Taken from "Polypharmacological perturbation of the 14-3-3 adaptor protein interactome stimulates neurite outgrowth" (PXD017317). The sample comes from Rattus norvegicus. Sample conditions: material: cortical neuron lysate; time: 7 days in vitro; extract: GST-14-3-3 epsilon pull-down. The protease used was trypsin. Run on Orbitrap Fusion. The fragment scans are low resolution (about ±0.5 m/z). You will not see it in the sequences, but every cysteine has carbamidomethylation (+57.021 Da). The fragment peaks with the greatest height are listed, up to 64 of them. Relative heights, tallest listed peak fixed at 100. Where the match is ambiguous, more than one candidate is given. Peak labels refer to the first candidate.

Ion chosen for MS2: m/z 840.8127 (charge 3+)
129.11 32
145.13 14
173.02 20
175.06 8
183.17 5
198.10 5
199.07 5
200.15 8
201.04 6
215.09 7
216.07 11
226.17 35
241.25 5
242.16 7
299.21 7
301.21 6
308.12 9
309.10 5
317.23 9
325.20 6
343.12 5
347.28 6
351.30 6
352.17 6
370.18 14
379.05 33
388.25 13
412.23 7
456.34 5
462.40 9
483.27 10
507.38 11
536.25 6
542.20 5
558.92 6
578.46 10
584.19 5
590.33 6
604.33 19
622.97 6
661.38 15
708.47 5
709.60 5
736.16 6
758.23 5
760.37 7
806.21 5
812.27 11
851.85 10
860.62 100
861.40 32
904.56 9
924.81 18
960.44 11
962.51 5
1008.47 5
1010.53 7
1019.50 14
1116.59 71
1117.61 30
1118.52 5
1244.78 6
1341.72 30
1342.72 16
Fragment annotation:
- 145.13: a_2
- 173.02: b_2
- 175.06: y_1
- 242.16: b_3-H2O
- 317.23: b_4
- 347.28: y_3
- 370.18: b_5-H2O
- 388.25: b_5
- 483.27: b_6-H2O
- 558.92: y_12^2+
- 584.19: b_7-H2O
- 622.97: y_13^2+
- 661.38: y_7
- 760.37: y_8
- 812.27: y_17^2+
- 860.62: y_18^2+
- 924.81: y_19^2+
- 960.44: y_20^2+
- 962.51: y_10
- 1010.53: y_21^2+
- 1019.50: y_11
- 1116.59: y_12
- 1117.61: y_12 isotope
- 1244.78: y_13
- 1341.72: y_14
- 1342.72: y_14 isotope
Interpretation: TASGALTAKPPLAPKPGTTVASGVTAR (very high, 99%)
Chemical formula: C110H190N32O35
Theoretical neutral mass: 2519.4071 Da
Taxon: Rattus norvegicus
Residues the ladder does not order: T1-A2, S3-G4, P11-A13, A21-V24, T25-A26